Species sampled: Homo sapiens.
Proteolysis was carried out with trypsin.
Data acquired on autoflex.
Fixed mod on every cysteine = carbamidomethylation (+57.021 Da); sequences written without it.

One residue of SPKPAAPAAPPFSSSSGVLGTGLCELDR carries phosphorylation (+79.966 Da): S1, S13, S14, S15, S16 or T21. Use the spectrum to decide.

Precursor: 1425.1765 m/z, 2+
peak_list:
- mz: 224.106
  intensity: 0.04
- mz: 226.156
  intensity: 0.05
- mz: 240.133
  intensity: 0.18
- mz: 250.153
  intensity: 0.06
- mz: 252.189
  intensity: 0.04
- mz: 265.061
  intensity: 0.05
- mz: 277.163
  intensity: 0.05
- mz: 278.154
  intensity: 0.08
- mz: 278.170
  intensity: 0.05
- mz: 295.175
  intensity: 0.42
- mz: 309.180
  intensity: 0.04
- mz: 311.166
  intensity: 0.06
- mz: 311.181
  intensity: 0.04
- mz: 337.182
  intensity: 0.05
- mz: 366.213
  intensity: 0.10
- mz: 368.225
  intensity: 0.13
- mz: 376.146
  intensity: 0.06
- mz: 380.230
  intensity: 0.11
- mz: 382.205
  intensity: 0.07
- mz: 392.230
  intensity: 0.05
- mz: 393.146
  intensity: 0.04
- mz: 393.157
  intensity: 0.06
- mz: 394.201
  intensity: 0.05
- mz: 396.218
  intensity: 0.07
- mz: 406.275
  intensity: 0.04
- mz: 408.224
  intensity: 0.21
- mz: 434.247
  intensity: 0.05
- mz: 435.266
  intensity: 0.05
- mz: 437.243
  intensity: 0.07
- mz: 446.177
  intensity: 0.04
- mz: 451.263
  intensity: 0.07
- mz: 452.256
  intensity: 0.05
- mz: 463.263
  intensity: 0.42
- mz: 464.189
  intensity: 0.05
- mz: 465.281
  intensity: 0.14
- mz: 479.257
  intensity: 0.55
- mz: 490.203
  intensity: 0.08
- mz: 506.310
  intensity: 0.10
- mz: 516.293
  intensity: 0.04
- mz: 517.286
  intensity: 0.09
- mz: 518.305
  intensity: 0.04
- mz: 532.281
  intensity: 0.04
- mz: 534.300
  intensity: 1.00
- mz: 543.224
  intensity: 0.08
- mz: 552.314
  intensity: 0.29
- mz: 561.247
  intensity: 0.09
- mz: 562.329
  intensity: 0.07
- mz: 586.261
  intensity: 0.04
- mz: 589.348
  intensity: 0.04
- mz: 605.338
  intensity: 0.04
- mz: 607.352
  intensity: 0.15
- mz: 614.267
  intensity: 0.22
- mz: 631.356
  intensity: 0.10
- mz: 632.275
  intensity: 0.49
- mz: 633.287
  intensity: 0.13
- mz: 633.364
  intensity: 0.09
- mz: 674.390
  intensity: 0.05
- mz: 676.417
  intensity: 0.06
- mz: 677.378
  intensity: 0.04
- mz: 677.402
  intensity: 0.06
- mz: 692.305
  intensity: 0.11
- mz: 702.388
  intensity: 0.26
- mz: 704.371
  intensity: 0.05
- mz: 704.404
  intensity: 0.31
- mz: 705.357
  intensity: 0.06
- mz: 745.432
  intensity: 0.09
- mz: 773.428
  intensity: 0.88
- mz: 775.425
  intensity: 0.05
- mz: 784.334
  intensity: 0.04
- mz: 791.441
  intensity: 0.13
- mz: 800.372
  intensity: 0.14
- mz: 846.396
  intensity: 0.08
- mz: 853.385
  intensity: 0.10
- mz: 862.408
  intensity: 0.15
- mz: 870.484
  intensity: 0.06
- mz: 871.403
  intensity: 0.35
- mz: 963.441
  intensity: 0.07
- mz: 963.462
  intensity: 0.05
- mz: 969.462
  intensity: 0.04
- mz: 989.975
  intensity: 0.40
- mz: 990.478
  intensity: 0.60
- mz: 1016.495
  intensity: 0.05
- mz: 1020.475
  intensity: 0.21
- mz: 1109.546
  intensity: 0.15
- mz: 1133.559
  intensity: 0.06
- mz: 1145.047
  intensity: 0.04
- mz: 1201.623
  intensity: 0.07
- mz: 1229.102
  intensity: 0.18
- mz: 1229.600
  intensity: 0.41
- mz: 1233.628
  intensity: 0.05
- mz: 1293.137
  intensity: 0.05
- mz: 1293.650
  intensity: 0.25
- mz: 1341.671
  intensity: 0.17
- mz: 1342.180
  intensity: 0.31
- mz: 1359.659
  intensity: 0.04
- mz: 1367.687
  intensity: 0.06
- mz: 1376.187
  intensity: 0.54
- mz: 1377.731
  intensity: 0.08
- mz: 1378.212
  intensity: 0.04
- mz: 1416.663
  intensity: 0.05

b6 at 632.275, b9 at 871.403 and y19^2 at 989.975 can be explained by S1 but not by S13. S1 accounts for b6 at 632.275, b9 at 871.403 and y19^2 at 989.975, which S14 cannot do. A modification at S1 accounts for b6 at 632.275, b9 at 871.403 and y19^2 at 989.975, whereas one at S15 does not. S1 bears the modification, and the peptide is S(+79.97)PKPAAPAAPPFSSSSGVLGTGLCELDR.

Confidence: firm, 99%
Fragment matches: 226.156: internal-PK, 240.133: internal-PAA, 265.061: b2, 295.175: b3-H3PO4, 392.230: b4-H3PO4, 393.157: b3, 408.224: internal-PAAPA, 463.263: b5-H3PO4, 465.281: internal-PKPAA, 479.257: internal-PAAPAA, 490.203: b4, 532.281: y4, 534.300: b6-H3PO4, 543.224: b5-H2O, 561.247: b5, 614.267: b6-H2O, 631.356: b7-H3PO4, 632.275: b6, 692.305: y5, 702.388: b8-H3PO4, 773.428: b9-H3PO4, 800.372: b8, 853.385: b9-H2O, 862.408: y7, 870.484: b10-H3PO4, 871.403: b9, 963.462: y8, 989.975: y19^2, 990.478: y19^2+i, 1016.495: y20-H2O^2, 1020.475: y9, 1109.546: y22^2, 1133.559: y10, 1145.047: y23^2, 1201.623: b13-H3PO4, 1229.102: y25^2, 1229.600: y25^2+i, 1293.137: y26^2, 1341.671: y27^2, 1342.180: y27^2+i, 1359.659: y13-NH3, 1376.187: prec-H3PO4^2, 1416.663: prec-NH3^2